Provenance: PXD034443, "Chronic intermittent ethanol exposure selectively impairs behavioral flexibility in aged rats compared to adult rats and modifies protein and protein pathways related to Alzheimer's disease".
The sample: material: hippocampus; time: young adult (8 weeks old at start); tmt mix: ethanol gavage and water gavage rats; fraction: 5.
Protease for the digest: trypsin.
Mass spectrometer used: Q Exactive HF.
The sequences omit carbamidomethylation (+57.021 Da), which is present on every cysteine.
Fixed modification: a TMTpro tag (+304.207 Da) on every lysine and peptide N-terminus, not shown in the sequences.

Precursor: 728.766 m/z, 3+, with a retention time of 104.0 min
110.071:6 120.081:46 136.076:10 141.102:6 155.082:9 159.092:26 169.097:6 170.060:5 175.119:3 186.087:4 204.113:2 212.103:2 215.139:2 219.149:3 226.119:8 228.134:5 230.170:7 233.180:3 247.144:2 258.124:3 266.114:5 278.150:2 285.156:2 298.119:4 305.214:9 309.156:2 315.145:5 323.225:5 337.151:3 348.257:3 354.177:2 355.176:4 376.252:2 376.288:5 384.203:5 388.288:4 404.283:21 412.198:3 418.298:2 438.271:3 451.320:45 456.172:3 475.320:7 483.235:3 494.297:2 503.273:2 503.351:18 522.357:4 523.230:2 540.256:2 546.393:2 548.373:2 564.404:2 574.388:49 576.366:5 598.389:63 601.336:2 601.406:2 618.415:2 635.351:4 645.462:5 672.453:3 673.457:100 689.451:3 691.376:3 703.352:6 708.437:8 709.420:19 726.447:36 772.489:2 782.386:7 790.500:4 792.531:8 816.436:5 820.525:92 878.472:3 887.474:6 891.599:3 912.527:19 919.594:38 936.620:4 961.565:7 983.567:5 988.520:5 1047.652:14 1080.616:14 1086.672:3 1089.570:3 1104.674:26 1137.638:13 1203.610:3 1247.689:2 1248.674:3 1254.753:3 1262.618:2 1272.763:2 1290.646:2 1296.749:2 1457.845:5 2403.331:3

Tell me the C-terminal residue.
K, lysine.

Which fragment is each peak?
451.320 = y1, 598.389 = y2, 726.447 = y3, 912.527 = y4, 983.567 = y5, 1080.616 = y6, 1137.638 = y7, 404.283 = b1, 503.351 = b2, 574.388 = b3, 673.457 = b4, 820.525 = b5, 919.594 = b6, 1047.652 = b7, 1104.674 = b8, 1272.763 = b10, 708.437 = y3-H2O, 709.420 = y3-NH3, 1248.674 = y8-NH3, 1086.672 = b8-H2O, 1254.753 = b10-H2O, 376.288 = a1, 546.393 = a3, 645.462 = a4, 792.531 = a5, 891.599 = a6, 141.102 = PA-CO internal, 155.082 = GP internal, 169.097 = PA internal, 186.087 = QG internal, 219.149 = VF-CO internal, 226.119 = GPA internal, 228.134 = VQ internal, 247.144 = VF internal, 258.124 = AW internal, 285.156 = VQG internal, 315.145 = WQ internal, 354.177 = QGPA internal, 355.176 = PAW internal, 412.198 = GPAW internal, 483.235 = PAWQ internal, 120.081 = Imm-F, 159.092 = Imm-W, 305.214 = tag ion

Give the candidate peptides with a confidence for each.
VVAVFVQGPAWQFK
Estimated confidence: confident
Other candidates: none in contention

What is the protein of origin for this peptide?
Parafibromin (Cdc73, Q4V8C8), residues 442 to 455.

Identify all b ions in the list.
b1, b2, b3, b4, b5, b6, b7, b8 and b10.

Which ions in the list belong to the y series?
y1, y2, y3, y4, y5, y6 and y7.

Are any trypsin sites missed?
None present.